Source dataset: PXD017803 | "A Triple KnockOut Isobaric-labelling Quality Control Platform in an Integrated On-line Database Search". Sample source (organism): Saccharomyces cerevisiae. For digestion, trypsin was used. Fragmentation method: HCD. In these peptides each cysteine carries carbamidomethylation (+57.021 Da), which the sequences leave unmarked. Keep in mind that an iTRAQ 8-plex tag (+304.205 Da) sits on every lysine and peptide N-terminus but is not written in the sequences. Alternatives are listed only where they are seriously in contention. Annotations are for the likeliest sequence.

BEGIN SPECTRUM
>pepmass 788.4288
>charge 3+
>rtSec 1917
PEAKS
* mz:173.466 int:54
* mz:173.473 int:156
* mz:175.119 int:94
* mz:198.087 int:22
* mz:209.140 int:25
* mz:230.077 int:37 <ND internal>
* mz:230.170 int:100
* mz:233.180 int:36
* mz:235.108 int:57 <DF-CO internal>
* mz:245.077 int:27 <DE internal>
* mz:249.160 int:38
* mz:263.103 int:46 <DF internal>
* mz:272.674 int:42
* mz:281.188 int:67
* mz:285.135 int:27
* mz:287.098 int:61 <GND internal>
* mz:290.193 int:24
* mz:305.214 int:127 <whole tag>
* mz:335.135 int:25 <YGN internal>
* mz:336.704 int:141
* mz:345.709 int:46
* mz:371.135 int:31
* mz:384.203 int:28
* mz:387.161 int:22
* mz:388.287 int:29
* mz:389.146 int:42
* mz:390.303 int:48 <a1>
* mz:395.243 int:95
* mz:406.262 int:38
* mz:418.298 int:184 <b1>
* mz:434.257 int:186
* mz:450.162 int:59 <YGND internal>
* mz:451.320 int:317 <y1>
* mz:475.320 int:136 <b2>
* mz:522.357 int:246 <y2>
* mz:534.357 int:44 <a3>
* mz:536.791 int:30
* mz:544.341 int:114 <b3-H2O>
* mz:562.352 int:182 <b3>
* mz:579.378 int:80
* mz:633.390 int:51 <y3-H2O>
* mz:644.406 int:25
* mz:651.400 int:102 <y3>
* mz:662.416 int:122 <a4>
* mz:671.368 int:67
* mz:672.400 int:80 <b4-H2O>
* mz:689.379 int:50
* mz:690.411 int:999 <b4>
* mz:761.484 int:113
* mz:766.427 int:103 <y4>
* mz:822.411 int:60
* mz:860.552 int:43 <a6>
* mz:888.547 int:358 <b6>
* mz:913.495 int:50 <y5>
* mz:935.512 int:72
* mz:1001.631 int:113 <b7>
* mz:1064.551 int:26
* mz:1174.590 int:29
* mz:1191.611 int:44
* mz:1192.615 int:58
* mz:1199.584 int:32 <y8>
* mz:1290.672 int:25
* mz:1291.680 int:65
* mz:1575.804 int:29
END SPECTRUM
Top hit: LGSQVVLYGNDFDEAK
Assignment confidence: high
Modified residues: only the fixed ones | Elemental formula: C92[13C]14H167N25[15N]2O33 | Precursor mass error: +0.7 ppm | Explained intensity: 64% | Backbone bonds with an ion: 12 of 15 | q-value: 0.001 | From protein: Threonine dehydratase, mitochondrial (ILV1, P00927) | Taxon: Saccharomyces cerevisiae | Residues the ladder does not order: G9-D11